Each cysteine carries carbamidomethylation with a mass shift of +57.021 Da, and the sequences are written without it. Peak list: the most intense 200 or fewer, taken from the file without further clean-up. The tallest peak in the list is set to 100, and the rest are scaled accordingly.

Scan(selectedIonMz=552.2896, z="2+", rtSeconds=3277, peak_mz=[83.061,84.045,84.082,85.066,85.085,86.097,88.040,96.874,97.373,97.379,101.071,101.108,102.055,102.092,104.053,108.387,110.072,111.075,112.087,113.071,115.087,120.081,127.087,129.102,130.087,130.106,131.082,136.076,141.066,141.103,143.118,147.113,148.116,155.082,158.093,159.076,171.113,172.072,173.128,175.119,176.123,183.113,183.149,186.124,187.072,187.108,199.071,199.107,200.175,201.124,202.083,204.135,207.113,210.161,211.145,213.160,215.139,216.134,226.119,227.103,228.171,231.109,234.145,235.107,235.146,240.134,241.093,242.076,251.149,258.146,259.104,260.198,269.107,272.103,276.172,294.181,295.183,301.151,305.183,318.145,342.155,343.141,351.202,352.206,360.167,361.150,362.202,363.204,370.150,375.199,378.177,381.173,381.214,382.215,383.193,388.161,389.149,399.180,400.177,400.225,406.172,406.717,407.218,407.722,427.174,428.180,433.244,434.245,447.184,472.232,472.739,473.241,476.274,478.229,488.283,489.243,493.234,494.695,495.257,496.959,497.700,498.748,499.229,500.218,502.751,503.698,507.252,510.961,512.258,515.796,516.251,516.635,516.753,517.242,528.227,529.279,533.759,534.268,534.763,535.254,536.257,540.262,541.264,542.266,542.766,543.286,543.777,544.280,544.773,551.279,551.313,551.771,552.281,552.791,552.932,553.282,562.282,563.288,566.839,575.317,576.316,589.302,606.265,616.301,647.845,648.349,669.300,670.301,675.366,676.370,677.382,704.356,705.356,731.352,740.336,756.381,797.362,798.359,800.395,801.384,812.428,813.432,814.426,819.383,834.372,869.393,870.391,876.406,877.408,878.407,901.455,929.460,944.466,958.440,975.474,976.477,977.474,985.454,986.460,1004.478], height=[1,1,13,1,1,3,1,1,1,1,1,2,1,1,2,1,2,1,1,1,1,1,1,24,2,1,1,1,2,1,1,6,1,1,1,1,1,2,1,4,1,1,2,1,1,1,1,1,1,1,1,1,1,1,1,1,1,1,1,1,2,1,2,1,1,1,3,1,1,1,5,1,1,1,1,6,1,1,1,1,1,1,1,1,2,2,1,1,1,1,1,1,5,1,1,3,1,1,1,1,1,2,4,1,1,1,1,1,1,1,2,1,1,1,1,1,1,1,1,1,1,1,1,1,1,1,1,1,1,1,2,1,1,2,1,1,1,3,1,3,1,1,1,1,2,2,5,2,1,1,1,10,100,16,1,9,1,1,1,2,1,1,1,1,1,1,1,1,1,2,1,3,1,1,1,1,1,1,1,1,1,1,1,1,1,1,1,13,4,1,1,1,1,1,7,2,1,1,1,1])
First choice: KVGDESLAER
Confidence: 99%
Precursor mass error: +2.5 ppm
Share of listed intensity explained: 20%
Backbone bonds with an ion: 8 of 9
Order not fixed by the main ion series: A8-E9
Fragment matches: 84.045 -> imm(E-H2O); 84.082 -> imm(K-NH3); 85.085 -> imm(K-NH3) M+1; 86.097 -> imm(L/I); 88.040 -> imm(D); 101.108 -> a1; 102.055 -> imm(E); 112.087 -> imm(R-NH3); 158.093 -> y1-NH3; 175.119 -> y1; 176.123 -> y1 M+1; 200.175 -> a2; 210.161 -> b2-H2O; 211.145 -> b2-NH3; 228.171 -> b2; 375.199 -> y3; 383.193 -> b4-NH3; 400.225 -> b4; 488.283 -> y4; 543.286 -> p-H2O²⁺; 543.777 -> p-NH3²⁺; 544.280 -> p-NH3²⁺ M+1; 575.317 -> y5; 576.316 -> y5 M+1; 616.301 -> b6; 704.356 -> y6; 705.356 -> y6 M+1; 801.384 -> y7-H2O; 819.383 -> y7; 876.406 -> y8; 877.408 -> y8 M+1; 878.407 -> y8 M+2; 929.460 -> b9; 958.440 -> y9-NH3; 975.474 -> y9; 976.477 -> y9 M+1; 977.474 -> y9 M+2
Further peaks fit a co-eluting peptide: ASMHLEAGASK, charge 2, m/z 551.27; its peaks: 147.113 -> y1; 159.076 -> b2; 234.145 -> y2; 305.183 -> y3; 362.202 -> y4; 427.174 -> b4; 433.244 -> y5; 540.262 -> b5; 562.282 -> y6; 669.300 -> b6; 675.366 -> y7; 740.336 -> b7; 797.362 -> b8; 812.428 -> y8

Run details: Experimental condition: organism: Synechococcus; treatment: cyanophage infection. Protease for the digest: trypsin. Data were collected with HCD fragmentation on Q Exactive.